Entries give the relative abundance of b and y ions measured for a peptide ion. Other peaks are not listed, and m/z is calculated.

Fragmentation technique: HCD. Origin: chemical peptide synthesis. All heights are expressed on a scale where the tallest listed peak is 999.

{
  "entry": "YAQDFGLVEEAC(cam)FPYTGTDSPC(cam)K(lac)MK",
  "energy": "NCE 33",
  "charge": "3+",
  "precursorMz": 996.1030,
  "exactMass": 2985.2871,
  "peaks": [[147.113, 999, "y1"], [235.108, 339, "b2"], [478.269, 420, "y3"], [1096.471, 383, "y18++"]]
}

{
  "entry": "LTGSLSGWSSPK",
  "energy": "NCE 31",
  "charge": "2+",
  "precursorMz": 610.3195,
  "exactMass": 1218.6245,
  "peaks": [[147.113, 255, "y1"], [215.139, 727, "b2"], [244.166, 425, "y2"], [272.160, 52, "b3"], [331.169, 20, "y6++"], [331.198, 206, "y3"], [359.193, 152, "b4"], [418.230, 237, "y4"], [431.227, 42, "y8++"], [472.277, 13, "b5"], [474.743, 12, "y9++"], [503.254, 6, "y10++"], [553.777, 48, "y11++"], [559.309, 17, "b6"], [604.309, 73, "y5"], [661.330, 344, "y6"], [748.362, 723, "y7"], [802.409, 8, "b8"], [861.446, 313, "y8"], [889.441, 11, "b9"], [948.479, 162, "y9"], [976.473, 12, "b10"], [1005.500, 999, "y10"], [1073.526, 4, "b11"], [1106.548, 294, "y11"]]
}

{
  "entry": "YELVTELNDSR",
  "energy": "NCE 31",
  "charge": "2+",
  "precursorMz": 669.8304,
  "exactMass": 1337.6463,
  "peaks": [[175.119, 176, "y1"], [262.151, 374, "y2"], [293.113, 999, "b2"], [377.178, 46, "y3"], [406.197, 364, "b3"], [467.235, 21, "y8++"], [491.221, 129, "y4"], [523.777, 9, "y9++"], [604.305, 260, "y5"], [606.313, 34, "b5"], [733.348, 190, "y6"], [834.395, 767, "y7"], [933.464, 266, "y8"], [1046.548, 464, "y9"], [1077.510, 2, "b9"], [1175.590, 51, "y10"]]
}

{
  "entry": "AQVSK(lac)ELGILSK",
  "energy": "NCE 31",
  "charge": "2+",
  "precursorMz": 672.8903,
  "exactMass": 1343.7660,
  "peaks": [[147.113, 130, "y1"], [200.103, 999, "b2"], [234.145, 161, "y2"], [299.171, 129, "b3"], [347.229, 140, "y3"], [386.203, 101, "b4"], [460.313, 41, "y4"], [480.292, 26, "y8++"], [517.334, 135, "y5"], [523.808, 73, "y9++"], [573.342, 33, "y10++"], [586.320, 6, "b5"], [630.419, 81, "y6"], [715.362, 34, "b6"], [759.461, 145, "y7"], [885.468, 5, "b8"], [959.577, 108, "y8"], [998.552, 3, "b9"], [1046.609, 461, "y9"], [1111.636, 4, "b10"], [1145.678, 282, "y10"]]
}

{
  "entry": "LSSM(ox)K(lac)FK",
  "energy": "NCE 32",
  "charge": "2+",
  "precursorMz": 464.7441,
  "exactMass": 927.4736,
  "peaks": [[147.113, 515, "y1"], [201.123, 494, "b2"], [294.181, 216, "y2"], [364.686, 173, "y5++"], [391.691, 19, "b6++"], [408.202, 78, "y6++"], [435.191, 191, "b4"], [494.297, 238, "y3"], [641.333, 122, "y4"], [728.365, 597, "y5"], [782.375, 14, "b6"], [815.397, 999, "y6"]]
}

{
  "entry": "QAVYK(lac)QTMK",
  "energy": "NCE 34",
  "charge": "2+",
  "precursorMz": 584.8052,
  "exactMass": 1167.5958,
  "peaks": [[147.113, 934, "y1"], [200.103, 358, "b2"], [278.153, 301, "y2"], [299.171, 465, "b3"], [379.201, 412, "y3"], [435.723, 283, "y6++"], [507.260, 438, "y4"], [707.376, 975, "y5"], [870.439, 999, "y6"], [969.507, 759, "y7"], [1040.544, 124, "y8"]]
}

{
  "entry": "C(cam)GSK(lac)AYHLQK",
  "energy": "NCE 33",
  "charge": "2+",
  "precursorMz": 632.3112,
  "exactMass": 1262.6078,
  "peaks": [[147.113, 999, "y1"], [275.171, 398, "y2"], [388.255, 536, "y3"], [523.785, 145, "y8++"], [525.314, 515, "y4"], [552.296, 129, "y9++"], [688.378, 485, "y5"], [759.415, 886, "y6"], [959.531, 358, "y7"], [1046.563, 457, "y8"], [1103.584, 166, "y9"]]
}

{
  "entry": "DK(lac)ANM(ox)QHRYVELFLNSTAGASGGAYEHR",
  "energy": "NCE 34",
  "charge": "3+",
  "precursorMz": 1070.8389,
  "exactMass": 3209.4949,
  "peaks": [[175.119, 999, "y1"], [312.178, 293, "y2"], [876.396, 248, "y8"], [947.433, 355, "y9"], [1004.454, 775, "y10"], [1075.492, 539, "y11"], [1176.539, 311, "y12"], [1263.571, 910, "y13"], [1377.614, 980, "y14"], [1490.698, 738, "y15"], [1637.767, 446, "y16"]]
}

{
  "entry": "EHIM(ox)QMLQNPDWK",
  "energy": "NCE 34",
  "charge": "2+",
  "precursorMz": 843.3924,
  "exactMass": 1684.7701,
  "peaks": [[147.113, 565, "y1"], [267.109, 999, "b2"], [333.192, 729, "y2"], [380.193, 551, "b3"], [545.272, 739, "y4"], [659.315, 235, "y5"], [786.327, 204, "b6"], [1031.498, 179, "y8"], [1306.592, 230, "y10"]]
}

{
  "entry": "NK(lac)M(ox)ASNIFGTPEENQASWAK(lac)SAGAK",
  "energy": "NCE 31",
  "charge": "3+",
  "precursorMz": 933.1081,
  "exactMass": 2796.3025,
  "peaks": [[138.089, 9, "y3++"], [147.113, 553, "y1"], [218.150, 90, "y2"], [275.171, 421, "y3"], [310.639, 25, "b5++"], [315.166, 771, "b2"], [346.208, 349, "y4"], [424.203, 107, "b7++"], [433.241, 803, "y5"], [445.740, 4, "y8++"], [462.202, 355, "b3"], [497.737, 53, "b8++"], [526.247, 204, "b9++"], [533.239, 275, "b4"], [576.771, 58, "b10++"], [620.271, 178, "b5"], [625.298, 14, "b11++"], [633.357, 439, "y6"], [689.819, 15, "b12++"], [704.394, 593, "y7"], [734.314, 464, "b6"], [754.340, 19, "b13++"], [811.362, 15, "b14++"], [823.394, 560, "y15++"], [847.398, 582, "b7"], [875.391, 39, "b15++"], [890.473, 403, "y8"], [977.505, 999, "y9"], [994.466, 128, "b8"], [1048.542, 566, "y10"], [1051.488, 68, "b9"], [1082.984, 9, "b19++"], [1089.527, 12, "y20++"], [1152.535, 198, "b10"], [1176.601, 172, "y11"], [1290.644, 149, "y12"], [1419.686, 87, "y13"], [1548.729, 34, "y14"], [1645.782, 122, "y15"], [1950.919, 16, "y18"]]
}